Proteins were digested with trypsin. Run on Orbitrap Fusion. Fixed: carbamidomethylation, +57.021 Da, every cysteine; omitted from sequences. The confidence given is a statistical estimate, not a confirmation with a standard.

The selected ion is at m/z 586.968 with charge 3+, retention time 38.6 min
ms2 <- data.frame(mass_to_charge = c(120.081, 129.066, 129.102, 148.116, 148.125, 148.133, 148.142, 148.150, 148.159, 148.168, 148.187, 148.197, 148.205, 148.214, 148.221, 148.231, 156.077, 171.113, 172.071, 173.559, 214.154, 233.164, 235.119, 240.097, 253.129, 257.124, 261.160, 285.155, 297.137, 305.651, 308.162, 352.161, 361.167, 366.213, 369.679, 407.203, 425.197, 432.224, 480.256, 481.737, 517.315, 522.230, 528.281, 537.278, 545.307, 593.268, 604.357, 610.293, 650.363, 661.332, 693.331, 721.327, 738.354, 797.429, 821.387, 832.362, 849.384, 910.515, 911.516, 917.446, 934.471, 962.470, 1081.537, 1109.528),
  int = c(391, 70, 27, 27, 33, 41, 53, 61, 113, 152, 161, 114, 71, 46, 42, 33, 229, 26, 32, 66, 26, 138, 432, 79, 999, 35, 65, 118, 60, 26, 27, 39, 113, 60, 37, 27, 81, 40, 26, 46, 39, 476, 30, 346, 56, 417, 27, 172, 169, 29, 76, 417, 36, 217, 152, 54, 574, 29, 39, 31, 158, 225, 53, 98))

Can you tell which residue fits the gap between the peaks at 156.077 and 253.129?
Gap of 97.052 observed, consistent with residue mass 97.053 for proline (P).

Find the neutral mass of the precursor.
From (m/z − 1.00728) × 3 we get 1757.882 Da.

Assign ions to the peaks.
y1 +H	156.077
y2 +P	253.129
y3 +L	366.213
y4 +N	480.256
y5 +G	537.278
y6 +L	650.363
y7 +F	797.429
y8 +L	910.515
b3 +RYS	407.203
b4 +D	522.230
b5 +A	593.268
b5^2	297.137
b6 +Q	721.327
b6^2	361.167
b7 +Q	849.384
b7^2	425.197
b8 +L	962.470
b8^2	481.737
b9 +F	1109.528
y2-H2O	235.119
b6-H2O^2	352.161
b7-NH3	832.362
a6	693.331
a7	821.387
a8	934.471
a9	1081.537
int(LG)	171.113
int(GN)	172.071
int(LF-CO)	233.164
int(QQ)	257.124
int(LF)	261.160
int(LGN)	285.155
int(FLGN)	432.224
immonium F	120.081

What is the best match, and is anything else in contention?
- RYSDAQQLFLGNLPH (99%)